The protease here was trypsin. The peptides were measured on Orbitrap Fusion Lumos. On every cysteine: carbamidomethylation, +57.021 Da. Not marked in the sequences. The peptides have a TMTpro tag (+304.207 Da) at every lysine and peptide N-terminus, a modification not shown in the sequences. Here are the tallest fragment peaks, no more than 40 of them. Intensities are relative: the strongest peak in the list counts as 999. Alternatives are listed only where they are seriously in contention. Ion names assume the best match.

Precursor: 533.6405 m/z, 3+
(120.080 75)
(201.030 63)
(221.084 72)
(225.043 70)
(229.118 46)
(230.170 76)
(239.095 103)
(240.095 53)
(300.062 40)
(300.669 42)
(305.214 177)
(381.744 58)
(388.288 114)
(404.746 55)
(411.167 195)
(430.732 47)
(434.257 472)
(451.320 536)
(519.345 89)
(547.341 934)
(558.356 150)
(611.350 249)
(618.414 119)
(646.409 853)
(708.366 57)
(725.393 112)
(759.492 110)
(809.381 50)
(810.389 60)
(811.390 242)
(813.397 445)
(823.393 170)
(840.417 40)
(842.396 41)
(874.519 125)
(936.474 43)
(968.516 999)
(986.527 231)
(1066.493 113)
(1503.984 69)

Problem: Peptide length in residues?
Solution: It has 8 residues.

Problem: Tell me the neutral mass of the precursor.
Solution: 1597.900 Da, from (m/z − 1.00728) × 3.

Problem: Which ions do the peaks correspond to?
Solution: 451.320 y1; 611.350 y2; 725.393 y3; 840.417 y4; 434.257 b1; 547.341 b2; 646.409 b3; 759.492 b4; 874.519 b5; 708.366 y3-17; 823.393 y4-17; 936.474 y5-17; 519.345 a2; 618.414 a3; 229.118 internal LD; 305.214 tag ion

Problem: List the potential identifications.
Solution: {"ELVLDNCK": "99%"}